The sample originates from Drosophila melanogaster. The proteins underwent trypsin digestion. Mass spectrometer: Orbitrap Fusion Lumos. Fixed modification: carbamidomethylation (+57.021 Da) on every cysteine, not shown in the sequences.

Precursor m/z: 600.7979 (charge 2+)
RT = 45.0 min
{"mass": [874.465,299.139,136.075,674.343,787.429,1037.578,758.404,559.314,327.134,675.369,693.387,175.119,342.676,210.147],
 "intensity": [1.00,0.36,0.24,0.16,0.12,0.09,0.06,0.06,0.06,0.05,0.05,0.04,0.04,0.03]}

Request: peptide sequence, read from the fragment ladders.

The precursor's neutral mass is 1199.581 Da, given m/z 600.7979 and charge 2+.

y ions: C-terminus first, starting mass water plus a proton (19.018):
y1 175.119: +156.101 = R
y? 559.314: +384.195 = unidentified residues
y? 674.343: +115.029 = D
y? 787.429: +113.086 = L/I
y? 874.465: +87.036 = S
Subtracting the last y ion from MH+: 326.12 = maybe Y + Y

Together the steps give [gap 326.12]SLD[gap 384.195]R, with each open stretch written as its mass. I and L are not distinguished.

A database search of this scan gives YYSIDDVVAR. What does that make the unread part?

- YY: calculated 326.127, observed 326.12
- DVVA: calculated 384.201, observed 384.195
The peptide's calculated mass is 1199.582 Da.

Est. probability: 0.99
Peak identities: 136.075 is Imm-Y, 175.119 is y1, 299.139 is a2, 327.134 is b2, 559.314 is y5, 674.343 is y6, 787.429 is y7, 874.465 is y8